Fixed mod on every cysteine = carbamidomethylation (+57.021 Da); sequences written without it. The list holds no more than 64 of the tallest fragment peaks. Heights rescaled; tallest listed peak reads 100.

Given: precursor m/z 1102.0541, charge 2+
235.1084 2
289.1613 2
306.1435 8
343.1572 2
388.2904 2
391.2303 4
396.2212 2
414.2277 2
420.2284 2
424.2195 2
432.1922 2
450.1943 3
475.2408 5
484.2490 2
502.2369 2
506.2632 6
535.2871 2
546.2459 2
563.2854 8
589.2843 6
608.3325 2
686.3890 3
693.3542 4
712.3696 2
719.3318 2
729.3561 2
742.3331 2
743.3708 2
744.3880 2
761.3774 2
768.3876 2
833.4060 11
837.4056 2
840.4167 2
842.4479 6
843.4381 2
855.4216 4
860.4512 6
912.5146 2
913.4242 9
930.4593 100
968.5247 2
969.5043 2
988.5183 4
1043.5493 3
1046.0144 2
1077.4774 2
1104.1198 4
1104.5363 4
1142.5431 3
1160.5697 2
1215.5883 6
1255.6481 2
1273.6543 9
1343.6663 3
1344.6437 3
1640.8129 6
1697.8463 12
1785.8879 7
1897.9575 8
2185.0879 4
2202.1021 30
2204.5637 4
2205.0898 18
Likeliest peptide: AYAISGPTVQDGLPPFNWNR (0.99)
Molecular formula: C101H147N27O29 | Precursor error: +3.6 ppm | Bond coverage: 13 of 19 | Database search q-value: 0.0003 | Protein: Phospholipase B-like 1 (Plbd1, Q8VCI0) | Taxon: Mus musculus
Peak labels: 235.11 b2 | 289.16 y2 | 306.14 b3 | 475.24 y3 | 506.26 b5 | 535.29 a6 | 563.29 b6 | 589.28 y4 | 719.33 y5-NH3 | 743.37 b8-H2O | 761.38 b8 | 833.41 y6 | 840.42 y15-H2O²⁺ | 842.45 b9-H2O | 860.45 b9 | 913.42 y7-NH3 | 930.46 y7 | 988.52 b10 | 1043.55 y8 | 1142.54 b12-H2O | 1160.57 b12 | 1215.59 y10 | 1255.65 b13-H2O | 1273.65 b13 | 1343.67 y11 | 1640.81 y14 | 1697.85 y15 | 1897.96 y17

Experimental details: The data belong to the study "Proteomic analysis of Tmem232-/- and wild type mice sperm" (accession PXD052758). Species: Mus musculus. Sample conditions: material: sperm from caudal epididymis; time: 8 weeks old; multiplexed genotypes: Tmem232 knockout and wild type. The proteins were cleaved with trypsin. The peptides were measured on timsTOF Pro. Fragment peaks have been charge-reduced to 1+ wherever their charge could be determined.